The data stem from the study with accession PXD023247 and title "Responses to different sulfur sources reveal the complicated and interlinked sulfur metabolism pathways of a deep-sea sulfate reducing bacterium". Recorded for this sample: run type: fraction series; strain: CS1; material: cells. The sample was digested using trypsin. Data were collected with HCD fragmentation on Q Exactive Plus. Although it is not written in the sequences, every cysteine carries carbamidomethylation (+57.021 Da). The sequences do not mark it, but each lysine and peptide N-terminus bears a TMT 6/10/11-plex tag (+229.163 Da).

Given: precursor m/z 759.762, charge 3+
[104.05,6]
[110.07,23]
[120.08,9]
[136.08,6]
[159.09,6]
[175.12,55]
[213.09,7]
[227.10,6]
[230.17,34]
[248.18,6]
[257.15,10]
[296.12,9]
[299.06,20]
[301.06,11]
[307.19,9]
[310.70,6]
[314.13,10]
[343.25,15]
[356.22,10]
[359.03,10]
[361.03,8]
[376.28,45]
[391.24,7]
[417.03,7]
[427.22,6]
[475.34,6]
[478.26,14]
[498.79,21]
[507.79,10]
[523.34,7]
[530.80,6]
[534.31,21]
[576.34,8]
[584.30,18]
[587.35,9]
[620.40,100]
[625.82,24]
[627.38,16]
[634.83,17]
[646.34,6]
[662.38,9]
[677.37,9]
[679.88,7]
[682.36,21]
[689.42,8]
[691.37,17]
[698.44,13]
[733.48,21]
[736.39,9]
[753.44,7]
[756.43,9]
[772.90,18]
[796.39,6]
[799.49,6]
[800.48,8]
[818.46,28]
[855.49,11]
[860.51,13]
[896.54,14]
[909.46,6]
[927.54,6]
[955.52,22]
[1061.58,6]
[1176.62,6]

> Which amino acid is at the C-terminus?
K, that is, lysine.

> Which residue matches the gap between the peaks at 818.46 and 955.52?
Taking the difference yields 137.06, in agreement with histidine (H), residue mass 137.06.

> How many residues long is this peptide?
15 residues long.

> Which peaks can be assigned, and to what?
Imm-H 110.07
Imm-F 120.08
Imm-Y 136.08
int. PD 213.09
cleaved tag 230.17
int. PDT-H2O 296.12
y3++ 310.70
int. PDT 314.13
y1+ 376.28
int. PDTL 427.22
b6++ 478.26
y2+ 523.34
b3+ 576.34
b8++ 584.30
y3+ 620.40
b9-H2O++ 625.82
b9++ 634.83
b10-H2O++ 682.36
b4+ 689.42
b10++ 691.37
y4+ 733.48
b11++ 772.90
b5+ 818.46
y5+ 896.54
b6+ 955.52

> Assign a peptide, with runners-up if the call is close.
FQAIEHPDTLYLPFK
Estimated probability: 0.99

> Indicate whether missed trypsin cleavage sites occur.
None were missed.